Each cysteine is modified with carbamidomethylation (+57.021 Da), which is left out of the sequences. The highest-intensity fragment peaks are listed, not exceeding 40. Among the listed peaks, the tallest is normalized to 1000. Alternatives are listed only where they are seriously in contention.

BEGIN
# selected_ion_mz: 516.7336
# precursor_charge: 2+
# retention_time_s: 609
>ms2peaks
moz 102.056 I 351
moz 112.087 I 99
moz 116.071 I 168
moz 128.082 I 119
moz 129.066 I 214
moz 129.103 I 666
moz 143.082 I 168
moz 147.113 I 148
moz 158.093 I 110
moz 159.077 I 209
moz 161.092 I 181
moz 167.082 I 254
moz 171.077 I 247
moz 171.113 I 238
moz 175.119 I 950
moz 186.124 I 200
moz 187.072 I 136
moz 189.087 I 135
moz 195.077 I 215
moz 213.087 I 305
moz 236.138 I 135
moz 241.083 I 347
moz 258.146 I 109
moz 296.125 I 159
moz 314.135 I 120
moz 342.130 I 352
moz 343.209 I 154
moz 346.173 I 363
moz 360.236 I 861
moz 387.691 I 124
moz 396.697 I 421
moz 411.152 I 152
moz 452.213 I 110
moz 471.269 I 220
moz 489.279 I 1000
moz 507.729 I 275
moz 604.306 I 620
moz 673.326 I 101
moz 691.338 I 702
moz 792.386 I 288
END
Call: (pyro)-QETSDEGKR, probability 0.99
Formula: C40H65N13O19 | Calculated mass: 1031.4520 Da | Error: +0.7 ppm | Explained intensity: 79% | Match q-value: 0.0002 | Order not fixed by the main ion series: Q1-E2, G7-K8
Matched peaks: 175.119 [y_1], 360.236 [y_3], 489.279 [y_4], 604.306 [y_5], 691.338 [y_6], 346.173 [y_6²⁺], 792.386 [y_7], 396.697 [y_7²⁺], 241.083 [b_2], 342.130 [b_3], 158.093 [y_1-NH3], 343.209 [y_3-NH3], 471.269 [y_4-H2O], 236.138 [y_4-H2O²⁺], 673.326 [y_6-H2O], 387.691 [y_7-H2O²⁺], 452.213 [y_8-H2O²⁺], 411.152 [b_4-H2O], 213.087 [a_2], 314.135 [a_3], 507.729 [precursor-H2O²⁺], 159.077 [internal EG-CO], 161.092 [internal TS-CO], 171.077 [internal TS-H2O], 186.124 [internal GK], 187.072 [internal EG], 189.087 [internal TS], 102.056 [imm. E], 112.087 [imm. R-NH3]

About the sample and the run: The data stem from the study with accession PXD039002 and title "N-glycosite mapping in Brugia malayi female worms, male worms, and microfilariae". Material from Brugia malayi was analysed. Sample conditions: material: whole worms; time: adult male; treatment: PNGase F deglycosylation in 18O water; extract: total tryptic peptides (no enrichment). Protease for the digest: trypsin. MS used: Q Exactive.